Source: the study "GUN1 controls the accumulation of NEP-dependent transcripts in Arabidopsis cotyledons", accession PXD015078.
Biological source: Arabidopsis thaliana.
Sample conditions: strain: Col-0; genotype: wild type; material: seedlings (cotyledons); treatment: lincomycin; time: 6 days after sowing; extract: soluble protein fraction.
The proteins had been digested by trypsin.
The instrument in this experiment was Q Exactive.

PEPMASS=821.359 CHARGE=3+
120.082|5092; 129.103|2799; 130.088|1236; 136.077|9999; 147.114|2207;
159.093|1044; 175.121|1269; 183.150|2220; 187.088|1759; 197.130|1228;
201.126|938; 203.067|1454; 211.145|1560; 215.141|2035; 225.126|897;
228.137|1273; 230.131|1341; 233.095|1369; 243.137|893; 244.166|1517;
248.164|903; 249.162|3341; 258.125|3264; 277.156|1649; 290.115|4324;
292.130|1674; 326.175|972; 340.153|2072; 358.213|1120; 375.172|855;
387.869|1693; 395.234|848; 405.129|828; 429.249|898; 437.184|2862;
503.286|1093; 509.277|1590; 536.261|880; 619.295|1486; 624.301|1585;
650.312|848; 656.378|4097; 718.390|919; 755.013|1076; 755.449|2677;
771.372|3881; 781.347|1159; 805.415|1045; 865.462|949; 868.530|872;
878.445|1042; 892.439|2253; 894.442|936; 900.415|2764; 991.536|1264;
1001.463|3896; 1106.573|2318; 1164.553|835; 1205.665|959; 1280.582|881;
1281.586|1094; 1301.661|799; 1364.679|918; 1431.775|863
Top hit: AWYQTMISDSDYTEFDNFTK
ID confidence: almost certain
Also possible: none in contention
Formula: C111H152N24O38S
Explained intensity: 39%
Measured neutral mass: 2461.055 Da
Fragment ions: 147.11 y1, 248.16 y2, 395.23 y3, 509.28 y4, 624.30 y5, 771.37 y6, 900.42 y7, 1001.46 y8, 258.13 b2, 781.35 b6, 129.10 y1-18, 130.09 y1-17, 230.13 a2, 405.13 int. SDSD, 120.08 immonium F, 136.08 immonium Y, 159.09 immonium W